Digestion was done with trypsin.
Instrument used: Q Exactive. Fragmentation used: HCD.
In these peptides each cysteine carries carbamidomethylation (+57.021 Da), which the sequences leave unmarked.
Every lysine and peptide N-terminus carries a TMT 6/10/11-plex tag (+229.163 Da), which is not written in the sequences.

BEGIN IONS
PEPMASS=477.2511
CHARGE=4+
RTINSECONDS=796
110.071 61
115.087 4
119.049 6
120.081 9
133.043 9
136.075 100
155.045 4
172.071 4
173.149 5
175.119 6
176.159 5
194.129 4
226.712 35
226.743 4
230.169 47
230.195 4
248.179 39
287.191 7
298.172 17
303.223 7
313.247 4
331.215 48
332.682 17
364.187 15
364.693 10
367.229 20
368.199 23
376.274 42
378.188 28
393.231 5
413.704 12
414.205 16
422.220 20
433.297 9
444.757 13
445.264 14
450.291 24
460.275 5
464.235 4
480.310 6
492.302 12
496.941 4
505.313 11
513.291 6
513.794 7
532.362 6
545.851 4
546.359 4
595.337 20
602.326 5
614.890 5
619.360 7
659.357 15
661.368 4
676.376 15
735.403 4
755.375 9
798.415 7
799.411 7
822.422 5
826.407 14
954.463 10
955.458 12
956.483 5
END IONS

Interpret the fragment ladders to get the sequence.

The uncharged mass of the precursor at m/z 477.2511 (4+) is 1904.975 Da.

We read the y series from the C-terminus, starting from water plus a proton (19.018):
y1 376.274: +357.256 = K(+229.16)
y2 505.313: +129.039 = E
y3 619.360: +114.047 = N
y4 676.376: +57.016 = G
The last y ion falls 1229.61 short of MH+, which corresponds to an unresolved gap

b-ion series, N-terminus onward, starting at 1.007 (a proton):
b1 367.229: +366.222 = H with the terminal +229.16
b2 480.310: +113.081 = L/I
b3 595.337: +115.027 = D
b4 755.375: +160.038 = C(+57.02)
b5 826.407: +71.032 = A
b6 954.463: +128.056 = Q

From b 954.463, y 676.376 and the neutral mass: 276.15 = a gap that fits L/I + Y (order open)

Result: HLDCAQ<276.15>GNEK, incomplete where a mass is shown. Each L may be isoleucine.

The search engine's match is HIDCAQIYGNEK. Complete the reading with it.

276.15 Da is IY, whose residues add up to 276.147.
Whole peptide: calculated 1904.982 Da, measured 1904.975.

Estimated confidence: very strong
Interpreted peaks: 110.07: imm(H), 133.04: imm(C(cam)), 136.08: imm(Y), 172.07: int GN, 230.17: tag ion, 298.17: b3++, 367.23: b1, 376.27: y1, 378.19: b4++, 413.70: b5++, 480.31: b2, 505.31: y2, 595.34: b3, 602.33: y3-NH3, 619.36: y3, 659.36: y4-NH3, 676.38: y4, 755.38: b4, 798.42: a5, 799.41: a5 M+1, 822.42: y5-NH3, 826.41: b5, 954.46: b6